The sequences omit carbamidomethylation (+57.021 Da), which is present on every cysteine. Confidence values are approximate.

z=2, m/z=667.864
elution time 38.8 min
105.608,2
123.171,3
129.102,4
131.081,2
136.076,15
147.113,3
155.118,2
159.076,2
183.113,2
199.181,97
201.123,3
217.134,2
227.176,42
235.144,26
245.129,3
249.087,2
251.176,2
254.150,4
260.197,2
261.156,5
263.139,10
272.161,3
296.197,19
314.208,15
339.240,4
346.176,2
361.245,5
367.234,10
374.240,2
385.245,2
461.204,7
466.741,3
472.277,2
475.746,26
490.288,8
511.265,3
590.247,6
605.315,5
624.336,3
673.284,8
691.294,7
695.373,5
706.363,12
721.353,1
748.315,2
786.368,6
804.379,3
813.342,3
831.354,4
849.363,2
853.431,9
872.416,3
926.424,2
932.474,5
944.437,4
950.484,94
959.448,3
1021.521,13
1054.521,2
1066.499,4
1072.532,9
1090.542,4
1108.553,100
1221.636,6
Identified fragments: 129.102 [y1-H2O], 131.081 [int. SA-CO], 147.113 [y1], 159.076 [int. SA], 183.113 [int. IS-H2O], 199.181 [a2], 201.123 [int. IS], 217.134 [int. PF-CO], 227.176 [b2], 245.129 [int. PF], 254.150 [int. ISA-H2O], 260.197 [y2], 272.161 [int. ISA], 296.197 [b3-H2O], 314.208 [b3], 346.176 [int. PFT], 361.245 [y3], 367.234 [b4-H2O], 385.245 [b4], 461.204 [int. PFTD], 466.741 [y8-H2O^2+], 472.277 [y4-H2O], 475.746 [y8^2+], 490.288 [y4], 511.265 [y9^2+], 590.247 [int. PFTDE], 605.315 [y5], 691.294 [int. PFTDET], 706.363 [y6], 853.431 [y7], 932.474 [y8-H2O], 950.484 [y8], 1021.521 [y9], 1090.542 [y10-H2O], 1108.553 [y10], 1221.636 [y11]
Ranked matches:
#1 IISAPFTDETIK 0.99
Modified residues: none; Elemental formula: C61H99N13O20; Matched intensity: 79%; Residues the ladder does not order: none

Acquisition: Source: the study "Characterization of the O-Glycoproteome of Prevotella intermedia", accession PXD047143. Organism: Prevotella intermedia ATCC 25611 = DSM 20706. Sample details: strain: ATCC 25611. The proteins underwent trypsin digestion. MS instrument: Orbitrap Fusion Lumos | fragmentation: HCD.